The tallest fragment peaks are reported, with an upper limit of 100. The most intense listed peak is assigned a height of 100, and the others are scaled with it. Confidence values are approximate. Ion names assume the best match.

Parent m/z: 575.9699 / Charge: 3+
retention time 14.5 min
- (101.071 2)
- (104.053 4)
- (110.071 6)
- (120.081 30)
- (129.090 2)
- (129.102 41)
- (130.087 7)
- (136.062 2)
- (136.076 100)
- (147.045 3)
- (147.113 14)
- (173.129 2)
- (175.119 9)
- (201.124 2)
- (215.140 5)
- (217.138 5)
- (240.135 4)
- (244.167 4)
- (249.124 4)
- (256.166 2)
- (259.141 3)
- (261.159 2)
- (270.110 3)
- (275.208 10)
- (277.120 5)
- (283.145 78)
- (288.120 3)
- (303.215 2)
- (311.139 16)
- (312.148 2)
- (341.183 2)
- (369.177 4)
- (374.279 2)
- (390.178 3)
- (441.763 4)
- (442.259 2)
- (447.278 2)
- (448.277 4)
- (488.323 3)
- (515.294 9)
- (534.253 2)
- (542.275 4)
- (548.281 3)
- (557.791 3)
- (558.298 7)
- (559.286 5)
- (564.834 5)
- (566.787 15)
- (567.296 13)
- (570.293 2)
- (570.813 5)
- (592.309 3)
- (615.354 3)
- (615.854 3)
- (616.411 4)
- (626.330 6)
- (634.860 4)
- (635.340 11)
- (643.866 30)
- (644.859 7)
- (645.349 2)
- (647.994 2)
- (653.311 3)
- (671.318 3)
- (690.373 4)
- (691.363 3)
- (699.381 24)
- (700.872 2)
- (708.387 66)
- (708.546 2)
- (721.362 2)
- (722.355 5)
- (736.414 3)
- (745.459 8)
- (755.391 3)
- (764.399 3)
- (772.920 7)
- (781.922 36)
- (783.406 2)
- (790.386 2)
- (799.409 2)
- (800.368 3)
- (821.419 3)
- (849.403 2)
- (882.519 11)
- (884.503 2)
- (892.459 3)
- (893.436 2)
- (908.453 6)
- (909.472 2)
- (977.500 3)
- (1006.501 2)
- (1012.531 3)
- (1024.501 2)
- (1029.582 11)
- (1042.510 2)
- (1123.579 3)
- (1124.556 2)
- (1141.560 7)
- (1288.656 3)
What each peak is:
ion	m/z
y1 +K	147.113
y2 +K	275.208
y3 +V	374.279
y4 +N	488.323
y5 +K	616.411
y6 +E	745.459
y7 +H	882.519
y7(2+)	441.763
y8 +F	1029.582
y8(2+)	515.294
y9(2+) +V	564.834
y10(2+) +T	615.354
y11(2+) +G	643.866
y12(2+) +E	708.387
y13(2+) +F	781.922
b2 +YF	311.139
y1-H2O	129.102
y1-NH3	130.087
y11-H2O(2+)	634.860
y12-H2O(2+)	699.381
y13-H2O(2+)	772.920
a2	283.145
prec-NH3(3+)	570.293
internal TV-CO	173.129
internal TV	201.124
internal FE-CO	249.124
internal EGT-H2O	270.110
internal FE	277.120
internal EGT	288.120
internal FHEK	542.275
imm H	110.071
imm F	120.081
imm Y	136.076
y10(2+) M+1	615.854
Possible identities:
1) YFEGTVFHEKNVKK (very strong, 99%)
Chemical formula: C81H120N20O22
Theoretical neutral mass: 1724.8886 Da
Error: -0.4 ppm
Cleavages seen: 13 of 13
Protein's organism: Methanococcus maripaludis
Residues whose order the peaks leave open: none

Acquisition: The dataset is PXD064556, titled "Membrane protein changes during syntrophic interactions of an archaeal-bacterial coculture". Species in the dataset: Nitratidesulfovibrio vulgaris str. Hildenborough and Methanococcus maripaludis S2. Sample details: treatment: monoculture; material: whole cells; medium: CCMA medium, anaerobic, 37 °C; time: stationary phase. Proteolysis: trypsin. The peptide ions were fragmented by HCD; the mass spectrometer was Orbitrap Exploris 480.